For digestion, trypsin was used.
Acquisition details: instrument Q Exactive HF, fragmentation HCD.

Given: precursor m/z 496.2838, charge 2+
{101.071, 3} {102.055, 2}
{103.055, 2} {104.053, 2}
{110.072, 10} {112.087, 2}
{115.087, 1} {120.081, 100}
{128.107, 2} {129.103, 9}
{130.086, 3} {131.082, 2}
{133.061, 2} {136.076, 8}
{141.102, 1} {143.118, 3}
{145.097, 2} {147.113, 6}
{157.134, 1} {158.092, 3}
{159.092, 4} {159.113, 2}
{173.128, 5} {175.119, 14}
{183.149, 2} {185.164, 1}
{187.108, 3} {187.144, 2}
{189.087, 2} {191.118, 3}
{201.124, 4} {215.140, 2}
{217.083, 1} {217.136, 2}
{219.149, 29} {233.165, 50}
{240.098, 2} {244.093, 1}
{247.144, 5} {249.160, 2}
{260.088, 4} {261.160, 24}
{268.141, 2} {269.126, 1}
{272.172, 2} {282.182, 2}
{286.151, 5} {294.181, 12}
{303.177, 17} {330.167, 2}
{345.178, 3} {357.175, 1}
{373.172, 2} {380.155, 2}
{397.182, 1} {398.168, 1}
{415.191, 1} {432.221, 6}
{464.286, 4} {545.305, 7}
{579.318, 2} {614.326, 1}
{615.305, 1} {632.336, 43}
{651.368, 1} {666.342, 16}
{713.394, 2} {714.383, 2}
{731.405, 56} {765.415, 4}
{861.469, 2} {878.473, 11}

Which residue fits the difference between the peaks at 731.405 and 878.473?
The spacing of 147.068 matches phenylalanine (F), whose residue mass is 147.068.

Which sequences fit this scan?
LFVSLEQR
Match confidence: near certain, 99%

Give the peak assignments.
101.071 (immonium Q) | 102.055 (immonium E) | 112.087 (immonium R-17) | 120.081 (immonium F) | 158.092 (y1-17) | 159.113 (internal VS-28) | 173.128 (internal SL-28) | 175.119 (y1) | 187.108 (internal VS) | 201.124 (internal SL) | 219.149 (internal FV-28) | 233.165 (a2) | 247.144 (internal FV) | 261.160 (b2) | 286.151 (y2-17) | 303.177 (y2) | 330.167 (internal SLE) | 415.191 (y3-17) | 432.221 (y3) | 545.305 (y4) | 614.326 (y5-18) | 615.305 (y5-17) | 632.336 (y5) | 713.394 (y6-18) | 714.383 (y6-17) | 731.405 (y6) | 878.473 (y7)

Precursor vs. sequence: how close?
With a calculated m/z of 496.2822, the error comes to +3.2 ppm.

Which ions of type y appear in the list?
y1, y2, y3, y4, y5, y6 and y7.

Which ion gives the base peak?
m/z 120.081 = immonium F; the immonium ion of phenylalanine.

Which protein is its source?
Myosin heavy chain, muscle (Mhc, P05661), residues 17 to 24 (not unique: other genes encoding it, 2).